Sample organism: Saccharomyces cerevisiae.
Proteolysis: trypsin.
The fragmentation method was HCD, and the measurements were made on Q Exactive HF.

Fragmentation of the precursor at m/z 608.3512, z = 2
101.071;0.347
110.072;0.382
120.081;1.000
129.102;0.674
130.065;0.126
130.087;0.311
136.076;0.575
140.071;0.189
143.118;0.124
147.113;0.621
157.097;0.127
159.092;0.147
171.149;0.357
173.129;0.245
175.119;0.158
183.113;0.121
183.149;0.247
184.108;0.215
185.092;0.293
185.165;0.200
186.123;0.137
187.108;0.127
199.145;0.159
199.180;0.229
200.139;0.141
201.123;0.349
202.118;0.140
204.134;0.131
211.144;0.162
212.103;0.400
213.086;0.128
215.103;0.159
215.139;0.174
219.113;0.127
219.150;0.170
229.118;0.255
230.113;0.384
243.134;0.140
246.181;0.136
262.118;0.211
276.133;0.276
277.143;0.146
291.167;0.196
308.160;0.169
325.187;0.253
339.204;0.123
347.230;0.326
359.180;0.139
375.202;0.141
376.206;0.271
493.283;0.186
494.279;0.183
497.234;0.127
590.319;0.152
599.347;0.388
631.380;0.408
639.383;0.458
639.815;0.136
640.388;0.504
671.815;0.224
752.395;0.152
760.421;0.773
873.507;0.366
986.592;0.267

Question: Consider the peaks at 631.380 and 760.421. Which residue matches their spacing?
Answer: The residue mass of glutamate (E) is 129.043, which matches the gap of 129.041.

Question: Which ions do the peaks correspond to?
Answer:
147.11 y1+
246.18 y2+
347.23 y3+
631.38 y6+
760.42 y7+
873.51 y8+
986.59 y9+
230.11 b2+
129.10 y1-H2O+
130.09 y1-NH3+
212.10 b2-H2O+
213.09 b2-NH3+
325.19 b3-H2O+
752.40 b7-H2O+
101.07 a1+
202.12 a2+
599.35 p-H2O++

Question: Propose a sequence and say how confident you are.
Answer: QTLIEANVTVK
Certainty: high, 99%